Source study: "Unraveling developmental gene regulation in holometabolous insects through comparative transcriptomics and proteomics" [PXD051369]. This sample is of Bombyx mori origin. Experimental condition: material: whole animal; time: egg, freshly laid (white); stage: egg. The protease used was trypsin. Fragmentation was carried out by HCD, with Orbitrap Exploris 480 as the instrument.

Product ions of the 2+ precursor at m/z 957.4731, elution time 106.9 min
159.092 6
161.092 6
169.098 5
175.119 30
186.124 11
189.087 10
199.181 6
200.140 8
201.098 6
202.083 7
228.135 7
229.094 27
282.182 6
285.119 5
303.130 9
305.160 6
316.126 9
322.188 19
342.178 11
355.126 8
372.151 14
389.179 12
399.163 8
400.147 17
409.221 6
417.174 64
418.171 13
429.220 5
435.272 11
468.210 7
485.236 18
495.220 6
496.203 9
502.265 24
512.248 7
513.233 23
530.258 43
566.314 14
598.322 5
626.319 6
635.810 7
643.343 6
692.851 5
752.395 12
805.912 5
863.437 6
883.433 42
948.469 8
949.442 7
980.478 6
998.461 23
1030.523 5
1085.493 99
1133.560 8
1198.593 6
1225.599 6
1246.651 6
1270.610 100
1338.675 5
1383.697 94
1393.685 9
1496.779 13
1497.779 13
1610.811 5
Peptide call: TSNNIIK(+58.01)SDMWMIFR
Match confidence: 75%
Neutral mass: 1912.932 Da
Ion assignments: y1+ at 175.119; y2+ at 322.188; y3+ at 435.272; y4+ at 566.314; y5+ at 752.395; y6+ at 883.433; y7+ at 998.461; y8+ at 1085.493; b2+ at 189.087; b3+ at 303.130; b4+ at 417.174; b5+ at 530.258; b6+ at 643.343; y2-NH3+ at 305.160; b3-H2O+ at 285.119; b4-H2O+ at 399.163; b4-NH3+ at 400.147; b5-H2O+ at 512.248; b5-NH3+ at 513.233; b6-NH3+ at 626.319; a2+ at 161.092; a4+ at 389.179; a5+ at 502.265; precursor-H2O++ at 948.469; int. NI-CO at 200.140; int. NN-CO at 201.098; int. SN at 202.083; int. NI at 228.135; int. NN at 229.094; int. SNN at 316.126; int. NNI at 342.178; imm W at 159.092